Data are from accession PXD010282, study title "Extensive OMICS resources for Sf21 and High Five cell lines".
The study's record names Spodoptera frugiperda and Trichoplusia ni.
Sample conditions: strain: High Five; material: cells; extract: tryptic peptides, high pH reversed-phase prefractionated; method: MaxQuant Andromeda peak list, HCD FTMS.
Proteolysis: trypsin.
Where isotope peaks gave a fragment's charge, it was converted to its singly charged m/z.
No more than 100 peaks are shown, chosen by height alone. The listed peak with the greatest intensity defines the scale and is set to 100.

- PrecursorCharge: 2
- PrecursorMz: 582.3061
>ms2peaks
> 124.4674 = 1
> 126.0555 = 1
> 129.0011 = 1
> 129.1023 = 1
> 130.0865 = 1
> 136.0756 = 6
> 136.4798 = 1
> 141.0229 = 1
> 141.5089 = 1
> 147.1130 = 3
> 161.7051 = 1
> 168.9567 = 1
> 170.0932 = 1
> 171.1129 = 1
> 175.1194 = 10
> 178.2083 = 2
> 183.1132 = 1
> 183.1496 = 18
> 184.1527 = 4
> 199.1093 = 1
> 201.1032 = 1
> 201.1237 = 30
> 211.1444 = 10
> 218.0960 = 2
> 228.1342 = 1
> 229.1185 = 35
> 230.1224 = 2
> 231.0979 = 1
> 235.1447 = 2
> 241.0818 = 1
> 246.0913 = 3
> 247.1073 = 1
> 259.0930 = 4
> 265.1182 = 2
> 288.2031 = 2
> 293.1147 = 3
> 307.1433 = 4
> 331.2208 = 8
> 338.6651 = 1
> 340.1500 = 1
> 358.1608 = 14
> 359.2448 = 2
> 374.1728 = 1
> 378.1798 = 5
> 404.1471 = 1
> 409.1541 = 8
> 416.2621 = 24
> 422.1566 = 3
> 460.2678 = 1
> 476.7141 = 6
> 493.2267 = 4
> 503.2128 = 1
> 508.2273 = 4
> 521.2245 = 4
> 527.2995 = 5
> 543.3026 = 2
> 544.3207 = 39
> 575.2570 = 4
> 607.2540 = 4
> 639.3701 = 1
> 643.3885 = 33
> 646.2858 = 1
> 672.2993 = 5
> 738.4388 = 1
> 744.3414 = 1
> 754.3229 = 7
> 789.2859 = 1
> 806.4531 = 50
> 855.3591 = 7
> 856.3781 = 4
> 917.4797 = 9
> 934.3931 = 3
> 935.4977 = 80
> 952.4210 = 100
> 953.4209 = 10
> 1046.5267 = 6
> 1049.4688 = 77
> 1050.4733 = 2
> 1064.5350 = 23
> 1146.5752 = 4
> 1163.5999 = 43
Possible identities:
  VEEYVQGAIR: 99%
Mods: none
Chemical formula: C51H82N14O17
Theoretical neutral mass: 1162.5982 Da
Matched intensity: 57%
Cleavages seen: 8 of 9
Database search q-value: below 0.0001
Ions assigned: y1 at 175.1194 | y2 at 288.2031 | y4 at 416.2621 | y5 at 544.3207 | y6 at 643.3885 | y7 at 806.4531 | y8 at 935.4977 | y9 at 1064.5350 | b2 at 229.1185 | b3 at 358.1608 | b4 at 521.2245 | y5-17 at 527.2995 | y8-18 at 917.4797 | y9-18 at 1046.5267 | b3-18 at 340.1500 | b4-18 at 503.2128 | a2 at 201.1237 | a4 at 493.2267 | prec at 1163.5999 | VQ internal at 228.1342 | EE-28 internal at 231.0979 | EE-18 internal at 241.0818 | EE internal at 259.0930 | EY-28 internal at 265.1182 | EY internal at 293.1147 | EEY-18 internal at 404.1471 | EEY internal at 422.1566 | imm(Y) at 136.0756 | b2 iso1 at 230.1224